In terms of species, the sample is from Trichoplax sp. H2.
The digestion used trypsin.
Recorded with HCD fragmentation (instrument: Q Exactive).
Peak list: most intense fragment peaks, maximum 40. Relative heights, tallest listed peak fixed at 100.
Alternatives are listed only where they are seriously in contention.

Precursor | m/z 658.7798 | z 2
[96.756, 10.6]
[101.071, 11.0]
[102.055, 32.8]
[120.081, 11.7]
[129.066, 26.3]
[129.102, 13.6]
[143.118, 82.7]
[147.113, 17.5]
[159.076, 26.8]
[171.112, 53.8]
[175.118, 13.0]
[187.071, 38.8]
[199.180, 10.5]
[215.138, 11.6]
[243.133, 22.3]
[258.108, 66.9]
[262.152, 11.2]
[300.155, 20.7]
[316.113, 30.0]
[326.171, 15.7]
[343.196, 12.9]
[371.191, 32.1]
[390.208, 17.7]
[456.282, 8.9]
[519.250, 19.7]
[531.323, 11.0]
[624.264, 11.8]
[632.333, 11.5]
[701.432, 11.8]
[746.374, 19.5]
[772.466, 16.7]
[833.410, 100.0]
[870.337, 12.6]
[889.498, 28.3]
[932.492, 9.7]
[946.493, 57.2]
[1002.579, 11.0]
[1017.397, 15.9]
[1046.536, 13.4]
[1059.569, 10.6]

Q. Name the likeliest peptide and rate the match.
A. GLEFDMTSC(+57.02)EK
Confidence: almost certain

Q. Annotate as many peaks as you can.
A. y1 (147.113); y5 (624.264); y7 (870.337); y8 (1017.397); b2 (171.112); b3 (300.155); y1-H2O (129.102); a2 (143.118); imm. E (102.055); imm. F (120.081)
Another precursor seems to contribute: AVVNC(+57.02)AGIAIATR, 2+, precursor 658.36. Ions: y1 (175.118); y5 (531.323); y7 (701.432); y8 (772.466); y9 (932.492); y10 (1046.536)